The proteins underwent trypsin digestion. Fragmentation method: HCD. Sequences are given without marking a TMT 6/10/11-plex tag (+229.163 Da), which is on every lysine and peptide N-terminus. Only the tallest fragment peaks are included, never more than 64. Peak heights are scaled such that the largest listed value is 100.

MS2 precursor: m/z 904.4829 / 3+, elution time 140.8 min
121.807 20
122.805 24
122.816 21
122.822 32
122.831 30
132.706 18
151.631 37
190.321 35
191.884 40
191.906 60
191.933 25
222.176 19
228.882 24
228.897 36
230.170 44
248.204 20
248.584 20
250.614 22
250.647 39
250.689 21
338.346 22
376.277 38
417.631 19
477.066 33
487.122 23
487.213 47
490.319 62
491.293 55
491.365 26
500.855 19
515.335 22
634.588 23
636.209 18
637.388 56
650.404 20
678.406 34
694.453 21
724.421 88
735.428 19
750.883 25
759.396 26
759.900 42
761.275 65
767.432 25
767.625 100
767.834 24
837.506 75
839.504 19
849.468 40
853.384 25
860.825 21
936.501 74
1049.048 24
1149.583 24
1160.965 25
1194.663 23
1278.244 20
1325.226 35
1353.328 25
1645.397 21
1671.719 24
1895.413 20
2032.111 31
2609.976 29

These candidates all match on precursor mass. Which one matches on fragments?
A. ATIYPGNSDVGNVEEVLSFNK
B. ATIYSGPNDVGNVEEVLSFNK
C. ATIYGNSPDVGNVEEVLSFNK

Which one? C, ATIYGNSPDVGNVEEVLSFNK. Match counts for b and y ions: 8 for A, 8 for B and 11 for C.

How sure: 99%
Peak assignments: 376.28 y(1), 490.32 y(2), 637.39 y(3), 724.42 y(4), 837.51 y(5), 1194.66 y(8), 515.34 b(3), 678.41 b(4), 735.43 b(5), 849.47 b(6), 936.50 b(7), 230.17 intact tag